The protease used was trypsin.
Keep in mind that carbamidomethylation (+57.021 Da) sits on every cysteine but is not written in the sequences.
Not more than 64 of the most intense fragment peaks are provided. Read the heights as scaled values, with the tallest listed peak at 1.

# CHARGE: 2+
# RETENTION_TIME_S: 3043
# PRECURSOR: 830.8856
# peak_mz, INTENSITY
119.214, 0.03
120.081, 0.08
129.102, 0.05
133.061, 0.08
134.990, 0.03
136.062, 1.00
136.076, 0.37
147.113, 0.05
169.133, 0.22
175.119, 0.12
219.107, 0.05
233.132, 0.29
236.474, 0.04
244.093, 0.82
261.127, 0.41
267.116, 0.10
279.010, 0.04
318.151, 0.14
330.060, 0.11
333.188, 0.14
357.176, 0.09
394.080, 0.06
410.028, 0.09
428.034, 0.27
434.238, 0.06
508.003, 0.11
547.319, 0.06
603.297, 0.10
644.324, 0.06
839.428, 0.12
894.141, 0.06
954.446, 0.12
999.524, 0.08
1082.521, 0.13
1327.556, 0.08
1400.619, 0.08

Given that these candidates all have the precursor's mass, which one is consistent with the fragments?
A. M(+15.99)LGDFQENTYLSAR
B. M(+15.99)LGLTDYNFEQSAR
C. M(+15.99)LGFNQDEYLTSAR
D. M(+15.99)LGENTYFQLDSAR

Candidate C, M(+15.99)LGFNQDEYLTSAR.

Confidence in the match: almost certain, 99%
Fragment matches:
imm(F)	120.08
imm(Y)	136.08
y1	175.12
a2	233.13
b2	261.13
b3	318.15
y3	333.19
y4	434.24
y5	547.32
y7	839.43
y8	954.45
y9	1082.52
y12	1400.62